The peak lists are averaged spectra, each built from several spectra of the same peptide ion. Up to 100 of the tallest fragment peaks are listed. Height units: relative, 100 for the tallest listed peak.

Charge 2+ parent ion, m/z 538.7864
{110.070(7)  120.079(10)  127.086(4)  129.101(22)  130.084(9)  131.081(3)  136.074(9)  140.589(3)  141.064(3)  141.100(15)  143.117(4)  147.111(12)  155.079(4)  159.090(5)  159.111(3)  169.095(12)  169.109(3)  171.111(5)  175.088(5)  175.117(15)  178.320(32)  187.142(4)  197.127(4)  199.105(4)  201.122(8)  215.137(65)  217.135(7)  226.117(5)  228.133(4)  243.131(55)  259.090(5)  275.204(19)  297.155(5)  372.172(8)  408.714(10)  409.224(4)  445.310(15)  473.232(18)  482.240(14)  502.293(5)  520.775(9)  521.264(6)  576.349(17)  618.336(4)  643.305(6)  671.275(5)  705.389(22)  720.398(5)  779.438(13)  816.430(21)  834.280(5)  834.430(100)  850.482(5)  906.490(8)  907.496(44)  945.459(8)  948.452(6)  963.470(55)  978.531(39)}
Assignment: LEEEMGIKK
Confidence: 99%
Competing matches: n/a
PTMs: none; Chemical formula: C46H81N11O16S; Theoretical neutral mass: 1075.5583 Da; Intensity explained: 56%; From protein: UTP--glucose-1-phosphate uridylyltransferase (galU, P0AEP3); Taxon: Escherichia coli
Identified fragments:
129.101	y1-H2O
130.084	y1-NH3
143.117	internal-GI-CO
147.111	y1
171.111	internal-GI
215.137	a2
243.131	b2
259.090	internal-EE
275.204	y2
372.172	b3
408.714	y7-H2O^2+
445.310	y4
473.232	y8-H2O^2+
482.240	y8^2+
576.349	y5
705.389	y6
834.430	y7
945.459	y8-H2O
963.470	y8

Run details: Species sampled: Escherichia coli. The peptide ions were fragmented by HCD.